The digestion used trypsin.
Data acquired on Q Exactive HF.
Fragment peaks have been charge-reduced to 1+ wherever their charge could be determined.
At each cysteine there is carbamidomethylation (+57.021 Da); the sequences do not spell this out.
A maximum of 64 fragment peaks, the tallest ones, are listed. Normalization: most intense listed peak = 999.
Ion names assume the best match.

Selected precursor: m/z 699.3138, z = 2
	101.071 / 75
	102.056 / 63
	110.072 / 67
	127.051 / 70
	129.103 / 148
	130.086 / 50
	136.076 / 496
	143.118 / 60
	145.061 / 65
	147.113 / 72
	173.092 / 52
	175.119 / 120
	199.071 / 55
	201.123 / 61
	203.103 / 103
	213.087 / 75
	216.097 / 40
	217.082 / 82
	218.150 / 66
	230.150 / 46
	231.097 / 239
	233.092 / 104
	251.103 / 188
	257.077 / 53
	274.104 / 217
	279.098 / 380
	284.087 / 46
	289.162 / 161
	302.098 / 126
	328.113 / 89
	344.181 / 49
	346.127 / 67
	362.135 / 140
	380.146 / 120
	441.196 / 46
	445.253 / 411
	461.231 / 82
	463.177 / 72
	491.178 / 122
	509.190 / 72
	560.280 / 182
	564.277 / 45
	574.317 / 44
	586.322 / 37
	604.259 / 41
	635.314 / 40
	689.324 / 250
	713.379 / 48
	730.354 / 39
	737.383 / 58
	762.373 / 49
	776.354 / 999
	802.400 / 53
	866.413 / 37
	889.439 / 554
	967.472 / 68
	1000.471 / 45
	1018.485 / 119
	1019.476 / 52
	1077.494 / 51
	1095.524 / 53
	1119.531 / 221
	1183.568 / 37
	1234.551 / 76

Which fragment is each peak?
y(1) +R = 175.119; y(3) +GG = 289.162; y(5) +GV = 445.253; y(6) +D = 560.280; y(7) +E = 689.324; y(8) +S = 776.354; y(9) +L = 889.439; y(10) +E = 1018.485; y(11) +T = 1119.531; y(12) +D = 1234.551; b(2) +YD = 279.098; b(3) +T = 380.146; b(4) +E = 509.190; y(10)-H2O = 1000.471; b(3)-H2O = 362.135; b(4)-H2O = 491.178; b(5)-H2O = 604.259; a(2) = 251.103; internal-DT-H2O = 199.071; internal-LS = 201.123; internal-TE-CO = 203.103; internal-TE-H2O = 213.087; internal-DT = 217.082; internal-TE = 231.097; internal-EDG-H2O = 284.087; internal-EDG = 302.098; internal-DTE-H2O = 328.113; internal-TEL = 344.181; internal-DTE = 346.127; E immonium = 102.056; Y immonium = 136.076

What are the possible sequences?
* YDTELSEDGVGGR 99%

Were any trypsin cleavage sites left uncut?
None were missed.